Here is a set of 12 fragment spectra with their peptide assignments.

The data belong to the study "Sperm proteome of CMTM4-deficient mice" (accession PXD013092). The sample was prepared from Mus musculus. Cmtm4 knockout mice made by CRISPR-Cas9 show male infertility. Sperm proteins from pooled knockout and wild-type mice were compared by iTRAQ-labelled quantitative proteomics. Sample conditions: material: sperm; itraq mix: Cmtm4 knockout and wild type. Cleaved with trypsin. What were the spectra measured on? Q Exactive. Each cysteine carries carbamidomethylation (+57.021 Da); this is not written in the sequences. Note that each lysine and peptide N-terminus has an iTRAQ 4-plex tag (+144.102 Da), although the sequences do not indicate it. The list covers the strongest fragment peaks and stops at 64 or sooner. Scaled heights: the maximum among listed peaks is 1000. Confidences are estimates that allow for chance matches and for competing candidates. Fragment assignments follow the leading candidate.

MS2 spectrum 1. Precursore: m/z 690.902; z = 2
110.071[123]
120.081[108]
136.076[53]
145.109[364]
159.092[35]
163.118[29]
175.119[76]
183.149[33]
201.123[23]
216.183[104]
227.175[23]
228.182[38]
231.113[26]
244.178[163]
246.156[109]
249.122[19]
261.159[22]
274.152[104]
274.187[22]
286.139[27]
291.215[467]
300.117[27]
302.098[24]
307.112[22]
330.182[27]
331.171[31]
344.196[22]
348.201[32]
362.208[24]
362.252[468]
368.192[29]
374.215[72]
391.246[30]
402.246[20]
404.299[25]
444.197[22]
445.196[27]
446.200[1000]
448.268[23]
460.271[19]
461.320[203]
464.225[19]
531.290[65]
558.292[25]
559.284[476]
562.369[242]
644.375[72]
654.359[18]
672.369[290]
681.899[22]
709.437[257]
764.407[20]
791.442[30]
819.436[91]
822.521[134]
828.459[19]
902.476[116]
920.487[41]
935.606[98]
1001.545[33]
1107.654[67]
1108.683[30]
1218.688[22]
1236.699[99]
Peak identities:
b3	446.200
b4	559.284
y2	362.252
y1	291.215
whole tag	145.109
b5	672.369
y5	709.437
y4	562.369
y3	461.320
y6	822.521
b7-H2O	902.476
a1	246.156
imm F	120.081
b1	274.152
y7	935.606
b6	819.436
a5	644.375
y9	1107.654
a4	531.290
b7	920.487
b8-H2O	1001.545
b2	331.171
a6	791.442
int. GDL	286.139
int. FT-H2O	231.113
int. LFT	362.208
int. LL	227.175
int. TV	201.123
int. LFT-H2O	344.196
int. LF	261.159
y1-NH3	274.187
precursor-H2O^2	681.899
int. FT	249.122
b5-H2O	654.359
Best match: EGDLLFTVAK
P(correct): 99%
Other candidates: nothing close
Molecular formula: C58[13C]6H105N13[15N]2O18; Share of listed intensity explained: 80%; Organism: Mus musculus; Order not fixed by the main ion series: none

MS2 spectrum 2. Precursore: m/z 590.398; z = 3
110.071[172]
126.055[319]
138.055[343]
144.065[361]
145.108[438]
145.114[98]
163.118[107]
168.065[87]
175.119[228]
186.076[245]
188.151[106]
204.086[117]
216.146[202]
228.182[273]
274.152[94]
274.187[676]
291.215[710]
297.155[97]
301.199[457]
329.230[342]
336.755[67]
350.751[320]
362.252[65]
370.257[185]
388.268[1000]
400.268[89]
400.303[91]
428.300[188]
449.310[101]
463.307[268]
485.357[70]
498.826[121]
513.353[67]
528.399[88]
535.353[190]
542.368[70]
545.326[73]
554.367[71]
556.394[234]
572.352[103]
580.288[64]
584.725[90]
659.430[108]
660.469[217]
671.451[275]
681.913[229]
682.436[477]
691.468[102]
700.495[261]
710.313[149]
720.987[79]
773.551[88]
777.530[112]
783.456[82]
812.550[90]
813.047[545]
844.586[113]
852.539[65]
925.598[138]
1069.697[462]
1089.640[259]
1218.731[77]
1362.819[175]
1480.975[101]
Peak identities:
y2	388.268
y1	291.215
y1-NH3	274.187
int. PQAIK	682.436
y7	1069.697
whole tag	145.108
b2	329.230
b4^2	350.751
y8^2	671.451
b6^2	463.307
b4	700.495
y3	660.469
b1	216.146
y7^2	535.353
b3	428.300
y2-H2O	370.257
b6	925.598
b7^2	498.826
y5	844.586
y10^2	777.530
a1	188.151
b9^2	691.468
int. PQA	297.155
a3	400.303
precursor-NH3^3	584.725
y4	773.551
y9^2	720.987
int. LVK	485.357
Best match: ALVKPQAIKPK
P(correct): 99%
Other candidates: nothing close
Molecular formula: C72[13C]12H149N19[15N]4O17; Share of listed intensity explained: 56%; Order not fixed by the main ion series: P5-Q6

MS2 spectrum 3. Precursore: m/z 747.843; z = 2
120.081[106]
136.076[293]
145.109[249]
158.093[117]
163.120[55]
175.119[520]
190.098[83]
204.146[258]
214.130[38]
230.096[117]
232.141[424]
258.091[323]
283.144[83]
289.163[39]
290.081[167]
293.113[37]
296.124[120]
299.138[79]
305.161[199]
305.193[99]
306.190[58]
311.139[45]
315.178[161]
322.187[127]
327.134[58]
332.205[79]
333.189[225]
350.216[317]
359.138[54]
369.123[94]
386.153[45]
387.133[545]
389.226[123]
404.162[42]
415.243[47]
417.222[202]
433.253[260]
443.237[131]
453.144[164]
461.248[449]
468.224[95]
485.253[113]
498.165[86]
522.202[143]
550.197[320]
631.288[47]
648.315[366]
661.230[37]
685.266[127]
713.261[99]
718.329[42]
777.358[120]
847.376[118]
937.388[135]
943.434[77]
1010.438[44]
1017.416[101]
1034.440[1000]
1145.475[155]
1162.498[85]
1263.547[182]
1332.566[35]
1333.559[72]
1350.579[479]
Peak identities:
y7	1034.440
int. PCE	387.133
y1	175.119
b3	461.248
b1	232.141
y4	648.315
int. PC	258.091
int. PCEY	550.197
imm Y	136.076
a3	433.253
a1	204.146
whole tag	145.109
b2	333.189
y2-NH3	305.161
y9	1263.547
int. CE	290.081
int. CEY	453.144
b2-H2O	315.178
y8-NH3	1145.475
y6	937.388
b3-H2O	443.237
y2	322.187
y5	777.358
b6	847.376
int. PC-CO	230.096
y1-NH3	158.093
y3	485.253
imm F	120.081
y7-NH3	1017.416
a2	305.193
int. PCEYY	713.261
y3-NH3	468.224
int. PCE-H2O	369.123
y8	1162.498
int. YF-CO	283.144
int. YY-CO	299.138
int. YY	327.134
y4-NH3	631.288
int. YF	311.139
b7	1010.438
b5	718.329
int. EY	293.113
Best match: STQPCEYYFR
P(correct): 99%
Other candidates: nothing close
Molecular formula: C64[13C]3H95N16[15N]O20S; Share of listed intensity explained: 78%; Organism: Mus musculus; Order not fixed by the main ion series: none

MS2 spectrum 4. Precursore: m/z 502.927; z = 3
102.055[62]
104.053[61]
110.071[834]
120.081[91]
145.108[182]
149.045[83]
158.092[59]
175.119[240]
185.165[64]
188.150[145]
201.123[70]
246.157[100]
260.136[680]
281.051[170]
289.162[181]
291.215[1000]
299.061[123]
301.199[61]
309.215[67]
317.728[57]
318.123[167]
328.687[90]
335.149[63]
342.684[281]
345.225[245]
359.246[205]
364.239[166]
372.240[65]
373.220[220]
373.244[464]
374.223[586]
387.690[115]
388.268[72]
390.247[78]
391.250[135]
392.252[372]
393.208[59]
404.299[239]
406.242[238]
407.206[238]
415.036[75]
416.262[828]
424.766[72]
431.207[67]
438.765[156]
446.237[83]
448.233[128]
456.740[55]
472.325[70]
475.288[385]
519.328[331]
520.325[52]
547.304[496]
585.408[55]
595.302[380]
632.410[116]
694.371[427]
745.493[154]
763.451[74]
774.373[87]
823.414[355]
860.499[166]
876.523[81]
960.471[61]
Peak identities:
imm H	110.071
b3	416.262
b4	547.304
y5	694.371
y4	595.302
y6	823.414
b5^2	342.684
b2	345.225
y1	175.119
b6^2	407.206
whole tag	145.108
y2-NH3	318.123
y3	448.233
b1	246.157
imm F	120.081
a3	388.268
y3-NH3	431.207
y2	335.149
imm E	102.055
imm M	104.053
y7	960.471
y1-NH3	158.092
b7^2	456.740
Best match: TVAMHEVFLCR
P(correct): 99%
Other candidates: nothing close
Molecular formula: C63[13C]3H107N18[15N]O17S2; Share of listed intensity explained: 42%; Organism: Mus musculus; Order not fixed by the main ion series: none

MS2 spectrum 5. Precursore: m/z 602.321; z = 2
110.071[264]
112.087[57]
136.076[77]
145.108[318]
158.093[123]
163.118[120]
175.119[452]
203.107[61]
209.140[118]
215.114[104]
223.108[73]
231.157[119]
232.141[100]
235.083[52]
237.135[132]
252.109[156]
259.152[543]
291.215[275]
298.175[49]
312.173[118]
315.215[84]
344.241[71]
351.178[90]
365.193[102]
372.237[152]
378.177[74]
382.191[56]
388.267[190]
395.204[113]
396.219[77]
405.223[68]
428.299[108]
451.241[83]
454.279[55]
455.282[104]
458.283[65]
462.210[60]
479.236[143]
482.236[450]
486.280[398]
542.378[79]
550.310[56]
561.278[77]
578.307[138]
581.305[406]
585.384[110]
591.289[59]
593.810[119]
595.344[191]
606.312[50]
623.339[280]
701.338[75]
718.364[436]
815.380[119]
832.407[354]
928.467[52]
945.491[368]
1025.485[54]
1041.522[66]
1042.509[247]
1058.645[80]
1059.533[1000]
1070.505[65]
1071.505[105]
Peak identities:
b1	259.152
y1	175.119
y4	482.236
y6	718.364
y5	581.305
b3	486.280
y8	945.491
y7	832.407
whole tag	145.108
b4	623.339
imm H	110.071
a4	595.344
int. NH	252.109
b2	372.237
int. HV	237.135
y1-NH3	158.093
precursor-NH3^2	593.810
a1	231.157
y7-NH3	815.380
int. HV-CO	209.140
b4^2	312.173
y3	395.204
y2-NH3	215.114
int. LNH	365.193
y2	232.141
int. NHV	351.178
imm Y	136.076
b6-H2O^2	396.219
y6-NH3	701.338
y3-NH3	378.177
a2	344.241
b6^2	405.223
a3	458.283
imm R-NH3	112.087
y8-NH3	928.467
b4-NH3	606.312
Best match: NLNHVSYGR
P(correct): 99%
Other candidates: nothing close
Molecular formula: C49[13C]3H82N17[15N]O15; Share of listed intensity explained: 65%; Organism: Mus musculus; Order not fixed by the main ion series: none

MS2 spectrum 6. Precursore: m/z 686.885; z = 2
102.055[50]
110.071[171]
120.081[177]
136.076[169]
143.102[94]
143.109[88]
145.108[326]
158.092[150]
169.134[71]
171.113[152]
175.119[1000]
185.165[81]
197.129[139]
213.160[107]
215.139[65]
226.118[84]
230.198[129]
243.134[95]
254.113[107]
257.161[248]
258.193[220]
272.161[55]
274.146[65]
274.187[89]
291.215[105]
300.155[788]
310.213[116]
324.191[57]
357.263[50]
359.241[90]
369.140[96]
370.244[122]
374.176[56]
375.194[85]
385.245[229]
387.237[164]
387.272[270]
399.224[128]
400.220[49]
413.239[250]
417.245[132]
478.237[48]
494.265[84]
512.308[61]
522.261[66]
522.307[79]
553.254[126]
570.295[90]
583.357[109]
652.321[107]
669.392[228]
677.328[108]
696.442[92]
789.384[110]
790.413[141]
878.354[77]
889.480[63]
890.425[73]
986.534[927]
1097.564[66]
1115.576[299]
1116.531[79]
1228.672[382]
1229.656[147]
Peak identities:
y1	175.119
y8	986.534
whole tag	145.108
y9	1115.576
b1	258.193
b2	387.237
y1-NH3	158.092
y6	790.413
y3	417.245
a1	230.198
int. PVI	310.213
b4	583.357
y5	677.328
b5	696.442
a2	359.241
int. PVIME	570.295
y9-H2O	1097.564
y7	889.480
int. IME	374.176
imm E	102.055
y3-NH3	400.220
Best match: LEPVIMELER
P(correct): 99%
Other candidates: nothing close
Molecular formula: C58[13C]3H105N14[15N]O18S; Share of listed intensity explained: 43%; Order not fixed by the main ion series: M6-E7, L8-E9

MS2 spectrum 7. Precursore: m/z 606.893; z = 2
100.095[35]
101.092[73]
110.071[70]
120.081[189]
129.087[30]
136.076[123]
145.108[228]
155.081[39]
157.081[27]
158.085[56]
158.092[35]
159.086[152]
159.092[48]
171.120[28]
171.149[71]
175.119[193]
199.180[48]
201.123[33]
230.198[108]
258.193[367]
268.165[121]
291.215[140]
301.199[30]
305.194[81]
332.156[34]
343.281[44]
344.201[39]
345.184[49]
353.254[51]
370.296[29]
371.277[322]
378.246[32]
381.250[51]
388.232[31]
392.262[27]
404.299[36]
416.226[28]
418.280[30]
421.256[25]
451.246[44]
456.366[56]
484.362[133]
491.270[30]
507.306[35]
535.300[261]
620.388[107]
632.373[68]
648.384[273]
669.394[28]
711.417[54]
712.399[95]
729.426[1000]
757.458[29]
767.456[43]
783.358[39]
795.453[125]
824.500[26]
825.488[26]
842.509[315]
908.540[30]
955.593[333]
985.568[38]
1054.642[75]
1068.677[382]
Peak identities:
y7	729.426
b1	258.193
y9	955.593
b2	371.277
y8	842.509
whole tag	145.108
y1	175.119
b3	484.362
int. LPG	268.165
a1	230.198
y7-NH3	712.399
y6	632.373
a3	456.366
y7-H2O	711.417
int. ILPG	381.250
a2	343.281
int. PG	155.081
y1-NH3	158.092
y3-NH3	332.156
int. IS	201.123
y8-NH3	825.488
y8-H2O	824.500
Best match: LILPGLISSR
P(correct): 99%
Other candidates: nothing close
Molecular formula: C53[13C]3H101N14[15N]O14; Share of listed intensity explained: 54%; Order not fixed by the main ion series: G5-S9

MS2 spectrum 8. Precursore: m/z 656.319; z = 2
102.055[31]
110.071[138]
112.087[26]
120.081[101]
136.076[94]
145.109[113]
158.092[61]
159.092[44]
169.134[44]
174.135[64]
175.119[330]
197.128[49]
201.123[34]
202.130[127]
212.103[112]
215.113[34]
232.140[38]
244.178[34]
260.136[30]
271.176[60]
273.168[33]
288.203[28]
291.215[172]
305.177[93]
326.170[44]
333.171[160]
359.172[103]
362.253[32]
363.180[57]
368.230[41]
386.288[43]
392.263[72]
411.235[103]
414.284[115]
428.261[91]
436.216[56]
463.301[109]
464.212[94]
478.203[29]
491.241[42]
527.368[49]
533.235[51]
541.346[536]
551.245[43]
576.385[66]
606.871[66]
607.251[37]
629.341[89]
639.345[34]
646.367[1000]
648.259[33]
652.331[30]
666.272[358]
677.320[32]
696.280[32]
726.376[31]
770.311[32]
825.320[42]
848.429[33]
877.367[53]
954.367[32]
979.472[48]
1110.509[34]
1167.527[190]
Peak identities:
y5	646.367
b5	666.272
y1	175.119
b2	333.171
b1	202.130
whole tag	145.109
int. PN	212.103
int. PNF	359.172
imm F	120.081
b3	464.212
a2	305.177
y5-NH3	629.341
a1	174.135
y1-NH3	158.092
y2-NH3	271.176
a3	436.216
b7	877.367
b4-H2O	533.235
y8	979.472
b4	551.245
y9	1110.509
b5-H2O	648.259
y7	848.429
y2	288.203
imm R-NH3	112.087
Best match: GMMSDPNFLR
P(correct): 99%
Other candidates: nothing close
Molecular formula: C53[13C]3H90N15[15N]O16S2; Share of listed intensity explained: 54%; Organism: Mus musculus; Order not fixed by the main ion series: P6-N7

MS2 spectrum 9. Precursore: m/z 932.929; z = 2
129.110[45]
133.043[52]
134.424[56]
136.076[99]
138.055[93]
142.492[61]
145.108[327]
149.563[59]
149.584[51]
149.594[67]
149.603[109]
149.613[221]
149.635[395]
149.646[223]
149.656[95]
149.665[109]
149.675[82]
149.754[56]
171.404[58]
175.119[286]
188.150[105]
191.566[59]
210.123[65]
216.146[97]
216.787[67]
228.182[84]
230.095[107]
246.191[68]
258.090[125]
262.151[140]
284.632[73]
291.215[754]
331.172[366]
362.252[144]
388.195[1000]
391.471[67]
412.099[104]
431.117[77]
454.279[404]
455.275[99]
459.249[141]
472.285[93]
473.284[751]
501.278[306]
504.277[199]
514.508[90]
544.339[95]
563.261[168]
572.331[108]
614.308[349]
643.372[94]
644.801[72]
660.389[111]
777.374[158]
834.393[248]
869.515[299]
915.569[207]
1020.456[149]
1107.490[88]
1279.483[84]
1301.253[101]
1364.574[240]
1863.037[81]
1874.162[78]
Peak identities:
b3	388.195
y1	291.215
a4	473.284
y2	454.279
b2	331.172
y3	614.308
whole tag	145.108
b4	501.278
y5	834.393
y10	1364.574
y4	777.374
y7	1020.456
int. PC	258.090
int. PC-CO	230.095
a1	188.150
imm Y	136.076
b1	216.146
y8	1107.490
imm C(cam)	133.043
Best match: ADGIPCSGEGYCYK
P(correct): 99%
Other candidates: nothing close
Molecular formula: C74[13C]6H121N19[15N]2O26S2; Share of listed intensity explained: 53%; Order not fixed by the main ion series: P5-C6, G8-E9

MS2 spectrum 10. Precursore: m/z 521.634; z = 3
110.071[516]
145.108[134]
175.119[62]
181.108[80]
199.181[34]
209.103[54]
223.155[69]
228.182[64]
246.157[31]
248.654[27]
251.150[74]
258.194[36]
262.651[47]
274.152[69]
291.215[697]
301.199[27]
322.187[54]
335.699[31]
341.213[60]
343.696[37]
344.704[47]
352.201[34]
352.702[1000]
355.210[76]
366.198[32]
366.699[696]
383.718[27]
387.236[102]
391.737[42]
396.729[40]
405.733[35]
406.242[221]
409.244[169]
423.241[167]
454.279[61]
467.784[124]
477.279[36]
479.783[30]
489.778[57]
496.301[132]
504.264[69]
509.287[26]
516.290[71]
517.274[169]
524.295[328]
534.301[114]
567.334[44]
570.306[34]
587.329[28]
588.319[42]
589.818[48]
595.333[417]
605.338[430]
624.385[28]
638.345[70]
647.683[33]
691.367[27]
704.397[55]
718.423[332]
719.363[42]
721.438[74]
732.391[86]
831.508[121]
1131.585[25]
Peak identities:
y1	291.215
b5^2	366.699
imm H	110.071
y4	605.338
b4	595.333
y5	718.423
b3	524.295
y2	406.242
y3-NH3	517.274
b6^2	423.241
whole tag	145.108
a3	496.301
y6	831.508
y3	534.301
b2	387.236
b5	732.391
int. HA-CO	181.108
int. LH	251.150
y3-H2O	516.290
int. LH-CO	223.155
b1	274.152
a5	704.397
int. HA	209.103
int. LHA	322.187
b3^2	262.651
a4	567.334
a1	246.157
b7^2	479.783
y4-H2O	587.329
Best match: ELHAHLLAQDK
P(correct): 99%
Other candidates: nothing close
Molecular formula: C64[13C]6H115N19[15N]2O19; Share of listed intensity explained: 67%; Organism: Mus musculus; Order not fixed by the main ion series: none

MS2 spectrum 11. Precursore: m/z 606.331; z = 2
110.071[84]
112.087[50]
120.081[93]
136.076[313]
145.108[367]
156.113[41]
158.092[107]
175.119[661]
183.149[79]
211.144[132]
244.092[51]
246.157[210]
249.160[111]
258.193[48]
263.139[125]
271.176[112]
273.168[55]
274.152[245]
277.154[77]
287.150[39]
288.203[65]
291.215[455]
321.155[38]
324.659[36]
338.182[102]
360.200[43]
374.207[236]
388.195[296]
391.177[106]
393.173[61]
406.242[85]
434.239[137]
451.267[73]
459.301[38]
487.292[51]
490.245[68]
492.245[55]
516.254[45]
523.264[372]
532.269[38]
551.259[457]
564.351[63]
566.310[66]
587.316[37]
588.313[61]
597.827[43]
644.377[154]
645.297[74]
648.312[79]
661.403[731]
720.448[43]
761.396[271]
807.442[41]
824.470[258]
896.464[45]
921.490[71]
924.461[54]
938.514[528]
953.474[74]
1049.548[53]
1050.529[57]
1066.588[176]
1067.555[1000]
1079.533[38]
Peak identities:
y5	661.403
y1	175.119
y7	938.514
b3	551.259
a3	523.264
whole tag	145.108
imm Y	136.076
b2	388.195
b5	761.396
y6	824.470
b1	274.152
int. YPL	374.207
a1	246.157
y5-NH3	644.377
y3-NH3	434.239
int. PL	211.144
y2-NH3	271.176
int. LY-CO	249.160
y1-NH3	158.092
b4	648.312
int. PL-CO	183.149
int. LY	277.154
y3	451.267
y7-NH3	921.490
y2	288.203
y4	564.351
b6	924.461
int. PLYI	487.292
imm R-NH3	112.087
a6	896.464
a2	360.200
y6-NH3	807.442
Best match: ENYPLYIR
P(correct): 99%
Other candidates: nothing close
Molecular formula: C54[13C]3H86N13[15N]O15; Share of listed intensity explained: 66%; Organism: Mus musculus; Order not fixed by the main ion series: none

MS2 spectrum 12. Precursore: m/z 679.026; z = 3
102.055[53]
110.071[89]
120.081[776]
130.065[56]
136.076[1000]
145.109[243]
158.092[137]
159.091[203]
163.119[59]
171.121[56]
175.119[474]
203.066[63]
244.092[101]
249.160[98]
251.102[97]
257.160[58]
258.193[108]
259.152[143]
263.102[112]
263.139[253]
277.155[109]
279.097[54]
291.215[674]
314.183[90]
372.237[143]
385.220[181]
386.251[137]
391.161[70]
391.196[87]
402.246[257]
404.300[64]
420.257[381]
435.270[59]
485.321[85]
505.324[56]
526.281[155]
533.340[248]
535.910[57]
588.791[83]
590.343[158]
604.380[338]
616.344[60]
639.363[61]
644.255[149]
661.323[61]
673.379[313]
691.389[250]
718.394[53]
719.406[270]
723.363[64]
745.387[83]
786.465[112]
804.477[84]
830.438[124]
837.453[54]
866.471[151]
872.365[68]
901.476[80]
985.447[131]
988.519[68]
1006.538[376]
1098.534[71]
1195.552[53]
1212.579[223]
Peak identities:
imm Y	136.076
imm F	120.081
y1	291.215
y2	420.257
b8	1006.538
y4	604.380
b5-H2O	673.379
y5	719.406
y2-H2O	402.246
b5	691.389
y3	533.340
whole tag	145.109
b4	590.343
y6	866.471
b2	386.251
b6-H2O	786.465
int. FD	263.102
b1	258.193
int. DY-CO	251.102
b6	804.477
b8-H2O	988.519
y11^2	723.363
int. SD	203.066
a3	505.324
int. DY	279.097
imm E	102.055
Best match: IQFGTLSDYFDALEK
P(correct): 99%
Other candidates: nothing close
Molecular formula: C89[13C]6H143N19[15N]2O28; Share of listed intensity explained: 61%; Organism: Mus musculus; Order not fixed by the main ion series: F3-G4, S7-D8